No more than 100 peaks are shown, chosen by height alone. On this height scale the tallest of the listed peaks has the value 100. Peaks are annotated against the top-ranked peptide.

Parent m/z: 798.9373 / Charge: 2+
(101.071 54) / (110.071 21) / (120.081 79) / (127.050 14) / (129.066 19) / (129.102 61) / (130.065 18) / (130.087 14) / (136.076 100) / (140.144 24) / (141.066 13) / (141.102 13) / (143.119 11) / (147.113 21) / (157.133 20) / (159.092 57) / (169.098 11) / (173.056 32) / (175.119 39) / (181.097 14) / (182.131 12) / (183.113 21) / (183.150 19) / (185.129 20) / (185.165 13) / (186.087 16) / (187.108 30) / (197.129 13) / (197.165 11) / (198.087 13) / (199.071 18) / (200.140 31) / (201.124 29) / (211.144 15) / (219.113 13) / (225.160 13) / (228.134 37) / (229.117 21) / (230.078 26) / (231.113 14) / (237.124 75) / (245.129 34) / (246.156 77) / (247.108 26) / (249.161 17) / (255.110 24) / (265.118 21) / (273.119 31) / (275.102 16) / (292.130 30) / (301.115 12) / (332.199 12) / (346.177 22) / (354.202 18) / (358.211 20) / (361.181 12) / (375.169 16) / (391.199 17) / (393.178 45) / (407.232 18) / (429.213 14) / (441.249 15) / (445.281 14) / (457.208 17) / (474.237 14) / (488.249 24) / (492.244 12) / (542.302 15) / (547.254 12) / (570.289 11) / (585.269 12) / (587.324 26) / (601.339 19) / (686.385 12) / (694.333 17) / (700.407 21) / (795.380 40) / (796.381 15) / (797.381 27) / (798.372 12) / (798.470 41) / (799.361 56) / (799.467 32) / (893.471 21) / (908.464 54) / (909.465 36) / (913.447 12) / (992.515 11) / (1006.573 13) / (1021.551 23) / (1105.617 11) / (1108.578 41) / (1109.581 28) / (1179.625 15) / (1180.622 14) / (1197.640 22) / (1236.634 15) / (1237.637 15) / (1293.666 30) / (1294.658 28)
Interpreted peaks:
* 147.113 = y1
* 893.471 = y8
* 1006.573 = y9
* 1105.617 = y10
* 265.118 = b2
* 393.178 = b3
* 492.244 = b4
* 129.102 = y1-18
* 130.087 = y1-17
* 247.108 = b2-18
* 375.169 = b3-18
* 474.237 = b4-18
* 686.385 = b6-18
* 237.124 = a2
* 101.071 = Q immonium
* 136.076 = Y immonium
Best hit: TYQVVLGEYNLAVK
How sure: 85%
Modifications: none
Monoisotopic mass: 1595.8559 Da
Precursor mass error: +2.6 ppm
Bonds covered: 6 of 13
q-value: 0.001
Specificity: one end was not made by the enzyme

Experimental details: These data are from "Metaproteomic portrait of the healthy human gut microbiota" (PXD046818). Conditions of this sample: organism: human gut metagenome; material: feces; clinical group: healthy. Peptides were produced with trypsin as the protease. The fragmentation method was HCD, and the measurements were made on orbitrap.